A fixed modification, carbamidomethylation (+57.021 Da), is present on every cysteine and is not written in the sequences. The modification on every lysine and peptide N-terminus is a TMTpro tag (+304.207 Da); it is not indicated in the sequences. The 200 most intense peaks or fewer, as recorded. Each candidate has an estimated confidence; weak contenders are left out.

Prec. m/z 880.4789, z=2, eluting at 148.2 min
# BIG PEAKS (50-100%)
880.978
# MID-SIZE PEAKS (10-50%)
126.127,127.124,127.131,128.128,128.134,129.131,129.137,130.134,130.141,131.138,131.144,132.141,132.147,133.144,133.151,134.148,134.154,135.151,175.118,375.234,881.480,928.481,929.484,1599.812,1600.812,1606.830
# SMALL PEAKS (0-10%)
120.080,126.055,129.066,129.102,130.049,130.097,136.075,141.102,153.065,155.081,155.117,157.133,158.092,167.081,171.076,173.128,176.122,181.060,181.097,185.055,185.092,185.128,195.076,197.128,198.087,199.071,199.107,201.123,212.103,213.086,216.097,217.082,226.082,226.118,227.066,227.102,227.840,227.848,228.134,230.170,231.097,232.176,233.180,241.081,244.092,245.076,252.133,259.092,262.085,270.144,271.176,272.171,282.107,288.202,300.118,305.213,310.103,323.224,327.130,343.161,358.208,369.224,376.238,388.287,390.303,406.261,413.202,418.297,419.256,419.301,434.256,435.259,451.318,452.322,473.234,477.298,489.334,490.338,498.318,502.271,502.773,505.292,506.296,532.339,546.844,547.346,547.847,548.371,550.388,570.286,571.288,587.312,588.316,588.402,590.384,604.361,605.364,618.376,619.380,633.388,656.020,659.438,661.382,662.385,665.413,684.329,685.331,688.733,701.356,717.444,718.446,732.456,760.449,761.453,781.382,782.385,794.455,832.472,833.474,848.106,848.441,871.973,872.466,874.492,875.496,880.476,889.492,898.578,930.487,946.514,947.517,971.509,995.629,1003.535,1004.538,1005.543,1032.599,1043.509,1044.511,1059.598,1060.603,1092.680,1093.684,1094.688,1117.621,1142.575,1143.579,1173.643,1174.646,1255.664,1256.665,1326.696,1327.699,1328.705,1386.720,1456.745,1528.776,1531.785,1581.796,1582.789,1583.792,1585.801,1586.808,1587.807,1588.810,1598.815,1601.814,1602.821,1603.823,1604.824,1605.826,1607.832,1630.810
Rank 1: EAIVDGGINPDSLR
Match probability: 0.99
Formula: C69[13C]7H127N19[15N]2O26; Calculated monoisotopic mass: 1758.9437 Da; Taxon: Homo sapiens; Observed mass: 1758.943 Da; Cleavage: one end was not made by the enzyme; Order not fixed by the main ion series: P10-D11
Labelled peaks: 126.127 [tag reporter], 127.124 [tag reporter], 127.131 [tag reporter], 128.128 [tag reporter], 128.134 [tag reporter], 129.131 [tag reporter], 129.137 [tag reporter], 130.134 [tag reporter], 130.141 [tag reporter], 131.138 [tag reporter], 131.144 [tag reporter], 132.141 [tag reporter], 132.147 [tag reporter], 133.144 [tag reporter], 133.151 [tag reporter], 134.148 [tag reporter], 134.154 [tag reporter], 135.151 [tag reporter], 158.092 [y1-NH3], 175.118 [y1], 176.122 [y1 iso1], 228.134 [internal GGI], 271.176 [y2-NH3], 282.107 [internal PDS-H2O], 288.202 [y2], 300.118 [internal PDS], 305.213 [intact tag], 327.130 [internal NPD], 343.161 [internal DGGI], 358.208 [y3-NH3], 375.234 [y3], 376.238 [y3 iso1], 406.261 [a1], 413.202 [internal PDSL], 434.256 [b1], 435.259 [b1 iso1], 473.234 [y4-NH3], 477.298 [a2], 505.292 [b2], 506.296 [b2 iso1], 570.286 [y5-NH3], 571.288 [y5-NH3 iso1], 587.312 [y5], 588.316 [y5 iso1], 590.384 [a3], 618.376 [b3], 619.380 [b3 iso1], 684.329 [y6-NH3], 685.331 [y6-NH3 iso1], 701.356 [y6], 717.444 [b4], 718.446 [b4 iso1], 832.472 [b5], 833.474 [b5 iso1], 880.476 [p 2+], 889.492 [b6], 928.481 [y9], 929.484 [y9 iso1], 930.487 [y9 iso2], 946.514 [b7], 947.517 [b7 iso1], 1043.509 [y10], 1044.511 [y10 iso1], 1059.598 [b8], 1060.603 [b8 iso1], 1142.575 [y11], 1173.643 [b9], 1255.664 [y12], 1326.696 [y13]

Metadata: The sample was prepared from Homo sapiens. The sample: method: TMTpro 18-plex, Orbitrap HCD MS2. The protease used was trypsin. Fragmentation | HCD.